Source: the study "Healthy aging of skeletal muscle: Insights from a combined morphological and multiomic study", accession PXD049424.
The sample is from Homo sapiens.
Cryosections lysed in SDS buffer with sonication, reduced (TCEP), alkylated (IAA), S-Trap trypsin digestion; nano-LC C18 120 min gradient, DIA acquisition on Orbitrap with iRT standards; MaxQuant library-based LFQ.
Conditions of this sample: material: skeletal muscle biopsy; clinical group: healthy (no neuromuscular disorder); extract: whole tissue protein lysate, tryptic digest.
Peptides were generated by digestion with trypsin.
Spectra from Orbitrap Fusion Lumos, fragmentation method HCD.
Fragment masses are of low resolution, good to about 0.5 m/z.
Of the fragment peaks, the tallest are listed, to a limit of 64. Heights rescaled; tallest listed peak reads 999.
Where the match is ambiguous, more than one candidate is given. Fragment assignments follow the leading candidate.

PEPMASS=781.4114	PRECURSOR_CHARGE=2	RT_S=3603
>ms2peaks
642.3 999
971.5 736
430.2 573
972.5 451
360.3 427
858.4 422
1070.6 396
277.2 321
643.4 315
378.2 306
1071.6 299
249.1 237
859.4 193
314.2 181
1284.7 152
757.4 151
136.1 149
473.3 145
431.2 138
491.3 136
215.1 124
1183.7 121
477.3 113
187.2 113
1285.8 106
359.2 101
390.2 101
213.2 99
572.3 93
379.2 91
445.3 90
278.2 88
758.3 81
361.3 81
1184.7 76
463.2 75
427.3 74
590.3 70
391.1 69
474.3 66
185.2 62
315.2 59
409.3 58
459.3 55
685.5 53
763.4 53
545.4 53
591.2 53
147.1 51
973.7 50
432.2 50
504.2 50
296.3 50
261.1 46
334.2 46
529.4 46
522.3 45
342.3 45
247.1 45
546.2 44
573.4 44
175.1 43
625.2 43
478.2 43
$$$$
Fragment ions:
imm(Y) 136.1
y(1) 175.1
a(2) 249.1
b(2) 277.2
y(3)-NH3 342.3
y(3) 359.2
b(3)-H2O 360.3
b(3)-H2O+i 361.3
b(3) 378.2
b(3)+i 379.2
y(4) 430.2
y(4)+i 431.2
a(4) 463.2
b(4)-H2O 473.3
y(9)-H2O^2 477.3
b(4) 491.3
y(5) 545.4
b(5)-H2O 572.3
b(5) 590.3
y(6) 642.3
y(6)+i 643.4
b(6)-H2O 685.5
y(7) 757.4
y(7)+i 758.3
y(8) 858.4
y(8)+i 859.4
y(9) 971.5
y(9)+i 972.5
y(10) 1070.6
y(10)+i 1071.6
y(11) 1183.7
y(12) 1284.7
y(12)+i 1285.8
Candidate: LYTLVLTDPDAPSR at M+1, probability 85%
Molecular formula: C70H113N17O23
From protein: Phosphatidylethanolamine-binding protein 1 (PEBP1, P30086)
Residues: 63-76
Order not fixed by the main ion series: L1-Y2, P12-S13